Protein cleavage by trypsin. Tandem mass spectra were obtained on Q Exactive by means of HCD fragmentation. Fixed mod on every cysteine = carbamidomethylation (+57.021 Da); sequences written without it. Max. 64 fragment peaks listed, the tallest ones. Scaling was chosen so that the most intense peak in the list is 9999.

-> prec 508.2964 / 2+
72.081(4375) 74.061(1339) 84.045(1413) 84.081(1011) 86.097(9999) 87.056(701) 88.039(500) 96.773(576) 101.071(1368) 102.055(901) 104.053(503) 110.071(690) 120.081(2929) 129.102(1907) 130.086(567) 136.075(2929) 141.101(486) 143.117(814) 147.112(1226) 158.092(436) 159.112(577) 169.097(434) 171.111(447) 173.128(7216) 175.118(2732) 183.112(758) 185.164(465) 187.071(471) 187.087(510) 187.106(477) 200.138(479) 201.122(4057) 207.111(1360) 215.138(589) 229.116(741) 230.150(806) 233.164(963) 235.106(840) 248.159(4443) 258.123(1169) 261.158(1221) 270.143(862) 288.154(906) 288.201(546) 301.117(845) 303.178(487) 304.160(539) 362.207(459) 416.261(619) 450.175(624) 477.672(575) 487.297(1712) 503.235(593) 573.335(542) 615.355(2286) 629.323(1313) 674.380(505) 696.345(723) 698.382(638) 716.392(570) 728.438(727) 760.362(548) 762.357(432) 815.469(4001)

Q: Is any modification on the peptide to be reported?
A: No reportable modification.

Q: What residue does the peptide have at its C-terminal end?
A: R, arginine.

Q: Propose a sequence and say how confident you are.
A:
1. SLSLQALQR | near certain, 99%

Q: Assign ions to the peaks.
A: imm Q-NH3 (84.045); imm L/I (86.097); imm Q (101.071); y1-NH3 (158.092); a2 (173.128); y1 (175.118); b2-H2O (183.112); b2 (201.122); b3-H2O (270.143); b3 (288.154); y2 (303.178); y3 (416.261); y4 (487.297); y5 (615.355); y6 (728.438); y7 (815.469)

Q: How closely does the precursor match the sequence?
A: The expected m/z is 508.2984, making the error -3.9 ppm.